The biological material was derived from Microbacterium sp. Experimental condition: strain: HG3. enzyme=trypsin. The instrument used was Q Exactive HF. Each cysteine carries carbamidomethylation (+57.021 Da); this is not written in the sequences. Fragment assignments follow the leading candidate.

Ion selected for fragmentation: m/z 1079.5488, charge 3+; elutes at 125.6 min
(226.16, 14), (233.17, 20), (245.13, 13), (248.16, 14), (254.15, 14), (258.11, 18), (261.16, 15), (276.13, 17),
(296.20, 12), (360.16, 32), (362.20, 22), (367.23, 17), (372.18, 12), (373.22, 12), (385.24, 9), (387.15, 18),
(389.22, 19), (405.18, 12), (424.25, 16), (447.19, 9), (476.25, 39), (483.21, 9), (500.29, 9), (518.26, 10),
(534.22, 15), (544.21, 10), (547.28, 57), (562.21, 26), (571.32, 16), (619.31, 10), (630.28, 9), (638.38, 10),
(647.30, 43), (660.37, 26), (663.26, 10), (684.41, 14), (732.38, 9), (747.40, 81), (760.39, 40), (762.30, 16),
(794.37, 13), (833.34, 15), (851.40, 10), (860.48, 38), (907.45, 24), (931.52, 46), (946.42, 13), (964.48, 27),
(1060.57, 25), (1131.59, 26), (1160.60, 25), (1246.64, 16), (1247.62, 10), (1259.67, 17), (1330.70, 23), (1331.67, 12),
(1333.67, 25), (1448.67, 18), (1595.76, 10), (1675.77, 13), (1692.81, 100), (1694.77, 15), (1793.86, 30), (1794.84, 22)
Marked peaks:
- 248.16: y2 +TK
- 362.20: y3 +N
- 476.25: y4 +N
- 547.28: y5 +A
- 660.37: y6 +L
- 747.40: y7 +S
- 860.48: y8 +L
- 931.52: y9 +A
- 1060.57: y10 +E
- 1131.59: y11 +A
- 1246.64: y12 +D
- 1333.67: y13 +S
- 1595.76: y15 +FD
- 1692.81: y16 +P
- 1793.86: y17 +T
- 261.16: b2 +IF
- 389.22: b3 +Q
- 518.26: b4 +E
- 647.30: b5 +E
- 760.39: b6 +I
- 907.45: b7 +F
- 964.48: b8 +G
- 1160.60: b10 +PV
- 1259.67: b11 +V
- 1330.70: b12 +A
- 1675.77: y16-NH3
- 630.28: b5-NH3
- 233.17: a2
- 619.31: a5
- 245.13: int. PF
- 254.15: int. GPV
- 258.11: int. QE
- 276.13: int. FQ
- 296.20: int. PVV
- 360.16: int. PFD
- 367.23: int. PVVA
- 372.18: int. EEI
- 385.24: int. VAIT
- 387.15: int. QEE
- 405.18: int. FQE
- 447.19: int. PFDS
- 534.22: int. FQEE
- 562.21: int. PFDSD
Assignment: IFQEEIFGPVVAITPFDSDAEALSLANNTK
Confidence: 0.99
Close rivals: none
Mods: none
Matched intensity: 80%
Bond coverage: 25 of 29
Observed mass: 3235.625 Da